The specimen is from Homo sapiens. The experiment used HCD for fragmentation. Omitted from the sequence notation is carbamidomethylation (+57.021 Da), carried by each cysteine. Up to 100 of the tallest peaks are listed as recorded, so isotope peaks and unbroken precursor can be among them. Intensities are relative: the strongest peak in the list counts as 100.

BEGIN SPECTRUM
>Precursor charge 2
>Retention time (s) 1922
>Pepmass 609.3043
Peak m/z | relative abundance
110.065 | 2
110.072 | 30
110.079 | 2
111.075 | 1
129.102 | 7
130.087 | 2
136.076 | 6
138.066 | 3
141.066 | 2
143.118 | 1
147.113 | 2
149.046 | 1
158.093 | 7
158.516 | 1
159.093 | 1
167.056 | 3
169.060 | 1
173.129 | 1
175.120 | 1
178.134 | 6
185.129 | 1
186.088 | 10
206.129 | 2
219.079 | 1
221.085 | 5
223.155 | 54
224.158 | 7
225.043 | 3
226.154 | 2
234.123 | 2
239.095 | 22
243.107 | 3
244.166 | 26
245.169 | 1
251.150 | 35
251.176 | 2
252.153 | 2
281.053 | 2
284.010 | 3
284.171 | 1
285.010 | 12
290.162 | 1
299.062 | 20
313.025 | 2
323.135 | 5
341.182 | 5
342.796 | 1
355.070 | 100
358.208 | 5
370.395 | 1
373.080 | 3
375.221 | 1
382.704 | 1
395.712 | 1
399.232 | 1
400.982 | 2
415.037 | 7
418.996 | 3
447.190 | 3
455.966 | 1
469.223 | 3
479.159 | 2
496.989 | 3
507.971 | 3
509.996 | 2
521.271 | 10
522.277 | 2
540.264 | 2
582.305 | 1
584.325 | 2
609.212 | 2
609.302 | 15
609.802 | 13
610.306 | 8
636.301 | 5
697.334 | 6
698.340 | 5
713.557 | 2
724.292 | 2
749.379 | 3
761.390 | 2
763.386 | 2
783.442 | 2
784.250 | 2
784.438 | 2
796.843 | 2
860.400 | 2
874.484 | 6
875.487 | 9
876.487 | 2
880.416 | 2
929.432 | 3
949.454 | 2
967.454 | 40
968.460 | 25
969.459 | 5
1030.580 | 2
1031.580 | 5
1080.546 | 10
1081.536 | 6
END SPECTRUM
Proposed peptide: HISMLDYNPK
Est. probability: 0.99
PTMs: none | Formula: C54H84N14O16S | Calculated monoisotopic mass: 1216.5910 Da | Intensity explained: 52% | Cleavages seen: 9 of 9 | Precursor neutral mass: 1216.594 Da | Residues the ladder does not order: none
Identified fragments: 147.11 y1; 244.17 y2; 358.21 y3; 521.27 y4; 636.30 y5; 749.38 y6; 880.42 y7; 967.45 y8; 1080.55 y9; 251.15 b2; 469.22 b4; 582.31 b5; 697.33 b6; 860.40 b7; 129.10 y1-H2O; 130.09 y1-NH3; 226.15 y2-H2O; 341.18 y3-NH3; 223.16 a2; 609.30 precursor(2+); 219.08 internal SM; 447.19 internal SMLD; 110.07 imm H; 136.08 imm Y; 111.08 imm H iso1; 224.16 a2 iso1; 245.17 y2 iso1; 252.15 b2 iso1; 522.28 y4 iso1; 609.80 precursor(2+) iso1; 610.31 precursor(2+) iso2; 698.34 b6 iso1; 968.46 y8 iso1; 969.46 y8 iso2